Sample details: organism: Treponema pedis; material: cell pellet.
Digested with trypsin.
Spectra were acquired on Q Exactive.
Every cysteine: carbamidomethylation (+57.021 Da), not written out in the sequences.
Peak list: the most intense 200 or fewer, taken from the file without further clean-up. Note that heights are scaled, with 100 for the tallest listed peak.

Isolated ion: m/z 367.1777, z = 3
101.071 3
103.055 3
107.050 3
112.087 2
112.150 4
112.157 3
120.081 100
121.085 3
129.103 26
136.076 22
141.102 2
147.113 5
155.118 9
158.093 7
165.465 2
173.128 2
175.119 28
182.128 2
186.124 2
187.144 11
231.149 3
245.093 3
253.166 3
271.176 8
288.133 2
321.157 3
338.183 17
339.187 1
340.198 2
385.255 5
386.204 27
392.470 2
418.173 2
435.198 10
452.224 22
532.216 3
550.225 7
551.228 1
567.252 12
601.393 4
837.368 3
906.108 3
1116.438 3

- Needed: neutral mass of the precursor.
  1098.511 Da, obtained as 3 × (m/z − 1.00728).

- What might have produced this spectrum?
  KAADFDNYR, probability 0.99

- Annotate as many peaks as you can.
  imm. R-NH3 = 112.087 | imm. F = 120.081 | imm. F iso1 = 121.085 | imm. Y = 136.076 | y1-NH3 = 158.093 | y1 = 175.119 | b2-H2O = 182.128 | b3-H2O = 253.166 | b3 = 271.176 | y2-NH3 = 321.157 | y2 = 338.183 | y2 iso1 = 339.187 | b4 = 386.204 | y3-NH3 = 435.198 | y3 = 452.224 | y4-NH3 = 550.225 | y4-NH3 iso1 = 551.228 | y4 = 567.252

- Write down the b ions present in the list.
  b3 and b4.